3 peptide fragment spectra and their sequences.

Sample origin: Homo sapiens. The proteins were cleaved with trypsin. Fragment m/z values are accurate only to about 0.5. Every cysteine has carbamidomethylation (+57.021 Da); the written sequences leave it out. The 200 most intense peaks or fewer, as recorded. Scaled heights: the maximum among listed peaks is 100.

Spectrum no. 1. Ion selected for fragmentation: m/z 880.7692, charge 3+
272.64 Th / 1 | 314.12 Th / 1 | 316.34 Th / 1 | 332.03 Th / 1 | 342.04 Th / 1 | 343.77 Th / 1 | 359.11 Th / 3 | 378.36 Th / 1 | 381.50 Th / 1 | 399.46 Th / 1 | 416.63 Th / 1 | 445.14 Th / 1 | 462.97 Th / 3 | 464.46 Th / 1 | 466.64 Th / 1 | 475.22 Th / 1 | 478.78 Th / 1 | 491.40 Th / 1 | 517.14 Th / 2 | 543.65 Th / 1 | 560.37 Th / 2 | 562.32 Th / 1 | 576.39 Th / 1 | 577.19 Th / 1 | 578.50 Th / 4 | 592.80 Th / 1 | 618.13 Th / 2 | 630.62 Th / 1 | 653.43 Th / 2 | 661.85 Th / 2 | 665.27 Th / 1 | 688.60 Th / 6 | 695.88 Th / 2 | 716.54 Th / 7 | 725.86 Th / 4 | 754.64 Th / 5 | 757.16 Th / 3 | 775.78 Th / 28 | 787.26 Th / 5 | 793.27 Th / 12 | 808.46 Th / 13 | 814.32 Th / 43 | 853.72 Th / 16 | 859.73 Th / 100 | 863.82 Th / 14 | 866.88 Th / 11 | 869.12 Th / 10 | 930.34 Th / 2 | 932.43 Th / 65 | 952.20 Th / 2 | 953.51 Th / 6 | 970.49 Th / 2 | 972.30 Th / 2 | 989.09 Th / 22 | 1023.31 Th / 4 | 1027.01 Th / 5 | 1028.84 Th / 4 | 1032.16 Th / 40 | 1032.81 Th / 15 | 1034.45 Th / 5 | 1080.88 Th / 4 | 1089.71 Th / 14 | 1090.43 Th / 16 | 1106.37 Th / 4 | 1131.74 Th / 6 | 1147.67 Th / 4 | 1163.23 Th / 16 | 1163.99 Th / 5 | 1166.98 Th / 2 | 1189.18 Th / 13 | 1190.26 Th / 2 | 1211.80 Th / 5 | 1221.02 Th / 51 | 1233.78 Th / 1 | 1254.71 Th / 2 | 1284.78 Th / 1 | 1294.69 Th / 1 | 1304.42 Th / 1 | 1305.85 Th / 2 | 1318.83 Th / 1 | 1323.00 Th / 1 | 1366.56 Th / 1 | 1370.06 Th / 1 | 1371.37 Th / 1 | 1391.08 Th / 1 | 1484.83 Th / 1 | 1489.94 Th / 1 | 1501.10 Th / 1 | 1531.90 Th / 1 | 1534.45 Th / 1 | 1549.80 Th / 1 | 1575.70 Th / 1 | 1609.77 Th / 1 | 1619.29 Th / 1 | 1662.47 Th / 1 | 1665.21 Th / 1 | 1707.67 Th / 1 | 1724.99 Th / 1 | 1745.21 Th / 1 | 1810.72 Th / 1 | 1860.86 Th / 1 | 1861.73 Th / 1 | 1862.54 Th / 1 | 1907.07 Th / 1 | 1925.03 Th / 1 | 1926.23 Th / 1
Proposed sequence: SLDM[Oxidation]DSIIAEVKAQYEDIANRSR (confident)
Modifications: oxidation on M4 | Chemical formula: C110H182N32O41S | Precursor mass error: -0.1 ppm | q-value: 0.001 | Protein's organism: Homo sapiens | Neutral mass: 2639.286 Da
Matched peaks:
462.97 b4
688.60 y18^3
716.54 y6
725.86 y12^2
775.78 y13^2 or y20^3
808.46 y21-H2O^3 or y21-NH3^3
814.32 y21^3
866.88 y15-H2O^2 or y15-NH3^2
932.43 y16^2
1032.16 y18^2
1089.71 y19^2
1163.23 y20^2
1211.80 y21-H2O^2
1221.02 y21^2

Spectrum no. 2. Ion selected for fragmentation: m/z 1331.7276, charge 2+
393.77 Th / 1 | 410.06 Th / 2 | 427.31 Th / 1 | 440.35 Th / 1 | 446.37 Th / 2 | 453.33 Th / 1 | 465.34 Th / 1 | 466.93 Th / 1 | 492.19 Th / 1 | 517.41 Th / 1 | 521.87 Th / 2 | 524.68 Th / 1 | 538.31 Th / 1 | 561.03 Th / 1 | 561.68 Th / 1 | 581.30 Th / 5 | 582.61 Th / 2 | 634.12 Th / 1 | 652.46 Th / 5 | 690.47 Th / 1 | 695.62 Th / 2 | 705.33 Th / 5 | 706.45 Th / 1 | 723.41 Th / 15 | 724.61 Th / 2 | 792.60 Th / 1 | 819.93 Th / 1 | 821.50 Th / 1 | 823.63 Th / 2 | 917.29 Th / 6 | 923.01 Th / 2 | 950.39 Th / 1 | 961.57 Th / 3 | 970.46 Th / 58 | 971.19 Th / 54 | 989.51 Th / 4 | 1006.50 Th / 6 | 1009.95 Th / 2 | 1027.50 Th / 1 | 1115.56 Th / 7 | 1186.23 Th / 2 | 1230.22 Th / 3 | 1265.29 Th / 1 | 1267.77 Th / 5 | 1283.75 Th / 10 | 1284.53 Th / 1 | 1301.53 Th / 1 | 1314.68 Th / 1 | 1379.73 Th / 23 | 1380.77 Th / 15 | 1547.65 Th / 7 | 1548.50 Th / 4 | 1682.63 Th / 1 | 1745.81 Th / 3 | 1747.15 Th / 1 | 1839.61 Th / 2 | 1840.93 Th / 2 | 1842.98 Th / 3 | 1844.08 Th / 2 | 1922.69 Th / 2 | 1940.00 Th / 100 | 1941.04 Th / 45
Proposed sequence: GAPAAAAAAAPPPTPAPPPPPAPVAAAAPAR (probable)
Modifications: none | Chemical formula: C122H192N34O33 | Precursor mass error: +0.6 ppm | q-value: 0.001 | Protein's organism: Homo sapiens | Neutral mass: 2661.441 Da
Matched peaks:
581.30 b8
652.46 b9
705.33 b10-H2O
706.45 b10-H2O iso1
723.41 b10
823.63 y9
917.29 b12
961.57 y21-H2O^2
970.46 y21^2
1006.50 y22^2
1115.56 b14
1267.77 y29^2
1283.75 b16
1379.73 y15
1547.65 y17
1548.50 y17 iso1
1745.81 y19
1842.98 y20
1844.08 y20 iso1
1940.00 y21
1941.04 y21 iso1

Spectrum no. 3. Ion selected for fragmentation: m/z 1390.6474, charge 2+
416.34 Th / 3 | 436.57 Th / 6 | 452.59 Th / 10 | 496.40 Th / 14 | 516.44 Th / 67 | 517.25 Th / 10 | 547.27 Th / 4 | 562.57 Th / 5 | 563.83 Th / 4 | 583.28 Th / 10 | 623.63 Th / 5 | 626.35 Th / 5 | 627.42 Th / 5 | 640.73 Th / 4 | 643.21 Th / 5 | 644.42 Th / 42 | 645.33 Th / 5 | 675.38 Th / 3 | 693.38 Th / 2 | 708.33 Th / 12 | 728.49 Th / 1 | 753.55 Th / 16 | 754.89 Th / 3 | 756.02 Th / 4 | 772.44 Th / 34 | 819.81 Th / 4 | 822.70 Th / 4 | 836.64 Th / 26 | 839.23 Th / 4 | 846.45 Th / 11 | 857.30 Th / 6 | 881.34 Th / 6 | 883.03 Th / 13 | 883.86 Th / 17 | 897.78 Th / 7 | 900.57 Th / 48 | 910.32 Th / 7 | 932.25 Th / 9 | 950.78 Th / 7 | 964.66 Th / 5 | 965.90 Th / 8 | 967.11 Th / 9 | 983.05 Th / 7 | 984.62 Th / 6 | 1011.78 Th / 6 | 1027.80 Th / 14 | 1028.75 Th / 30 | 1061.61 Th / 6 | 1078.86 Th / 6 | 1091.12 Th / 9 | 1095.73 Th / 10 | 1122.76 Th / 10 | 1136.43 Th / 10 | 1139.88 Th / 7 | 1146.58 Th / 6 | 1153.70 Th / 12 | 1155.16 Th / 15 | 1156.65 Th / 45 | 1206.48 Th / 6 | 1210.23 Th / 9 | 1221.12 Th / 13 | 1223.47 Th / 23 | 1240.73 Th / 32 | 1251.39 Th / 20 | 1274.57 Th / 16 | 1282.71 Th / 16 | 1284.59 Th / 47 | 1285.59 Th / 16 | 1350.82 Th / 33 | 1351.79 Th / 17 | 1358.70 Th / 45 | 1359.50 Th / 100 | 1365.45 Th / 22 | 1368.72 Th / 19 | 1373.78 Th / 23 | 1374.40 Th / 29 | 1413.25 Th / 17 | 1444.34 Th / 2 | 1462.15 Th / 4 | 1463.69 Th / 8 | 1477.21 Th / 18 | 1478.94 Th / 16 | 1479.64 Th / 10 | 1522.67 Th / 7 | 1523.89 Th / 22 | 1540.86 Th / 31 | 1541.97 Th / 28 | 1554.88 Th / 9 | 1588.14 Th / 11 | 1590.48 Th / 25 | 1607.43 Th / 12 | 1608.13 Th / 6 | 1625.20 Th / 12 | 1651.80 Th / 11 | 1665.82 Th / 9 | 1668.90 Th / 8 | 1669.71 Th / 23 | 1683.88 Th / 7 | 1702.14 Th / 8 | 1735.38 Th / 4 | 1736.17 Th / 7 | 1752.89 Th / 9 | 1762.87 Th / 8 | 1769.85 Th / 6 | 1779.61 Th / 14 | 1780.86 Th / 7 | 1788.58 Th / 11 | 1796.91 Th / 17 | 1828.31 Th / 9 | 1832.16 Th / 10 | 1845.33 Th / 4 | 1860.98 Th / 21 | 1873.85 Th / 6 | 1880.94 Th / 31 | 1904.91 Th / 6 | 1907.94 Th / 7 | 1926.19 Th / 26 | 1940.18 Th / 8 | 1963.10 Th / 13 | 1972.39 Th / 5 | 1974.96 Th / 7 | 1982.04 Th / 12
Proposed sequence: SQQQQQQQQQQQQQQQQQPM[Oxidation]PR (confident)
Modifications: oxidation on M20 | Chemical formula: C109H178N42O42S | Precursor mass error: -0.1 ppm | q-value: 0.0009 | Protein's organism: Homo sapiens | Neutral mass: 2779.280 Da
Matched peaks:
516.44 y4
517.25 y4 iso1
583.28 b5-NH3
626.35 y5-H2O
644.42 y5
645.33 y5 iso1
728.49 b6
772.44 y6
900.57 y7
984.62 b8
1028.75 y8
1091.12 y17^2
1155.16 y18^2
1156.65 y9
1240.73 b10
1284.59 y10
1285.59 y10 iso1
1368.72 b11
1540.86 y12
1541.97 y12 iso1
1668.90 y13
1752.89 b14
1796.91 y14
1880.94 b15
1907.94 y15-NH3